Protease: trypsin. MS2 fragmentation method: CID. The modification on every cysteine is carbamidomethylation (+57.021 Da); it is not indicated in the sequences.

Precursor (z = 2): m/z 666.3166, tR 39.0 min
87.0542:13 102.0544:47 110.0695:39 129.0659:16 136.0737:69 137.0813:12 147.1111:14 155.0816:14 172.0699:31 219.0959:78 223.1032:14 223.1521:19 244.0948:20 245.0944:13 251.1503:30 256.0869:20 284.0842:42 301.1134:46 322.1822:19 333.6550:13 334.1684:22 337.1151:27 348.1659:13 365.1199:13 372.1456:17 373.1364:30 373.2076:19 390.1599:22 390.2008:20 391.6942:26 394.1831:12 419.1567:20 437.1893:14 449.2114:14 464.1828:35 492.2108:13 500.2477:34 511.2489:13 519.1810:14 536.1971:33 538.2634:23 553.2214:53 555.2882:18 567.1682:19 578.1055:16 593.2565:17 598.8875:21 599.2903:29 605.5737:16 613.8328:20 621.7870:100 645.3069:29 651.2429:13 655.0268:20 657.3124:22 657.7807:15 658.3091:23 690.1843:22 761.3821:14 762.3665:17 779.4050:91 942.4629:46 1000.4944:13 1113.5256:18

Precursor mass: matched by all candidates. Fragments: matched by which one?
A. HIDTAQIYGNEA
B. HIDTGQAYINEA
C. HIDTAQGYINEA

The answer is HIDTAQIYGNEA, option A. b and y ions that find a matching peak: 11 for A, 5 for B and 6 for C.

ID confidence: very strong, 99%
Assignments:
87.0542 → immonium N
102.0544 → immonium E
110.0695 → immonium H
136.0737 → immonium Y
172.0699 → GN internal
219.0959 → y2
223.1521 → a2
251.1503 → b2
301.1134 → GNE internal
348.1659 → b3-H2O
372.1456 → y4-H2O
373.1364 → y4-NH3
390.1599 → y4
390.2008 → b7++
449.2114 → b4-H2O
500.2477 → b9++
536.1971 → y5-NH3
538.2634 → b5
553.2214 → y5
621.7870 → b11++
657.3124 → p-H2O++
761.3821 → b7-H2O
762.3665 → b7-NH3
779.4050 → b7
942.4629 → b8
1113.5256 → b10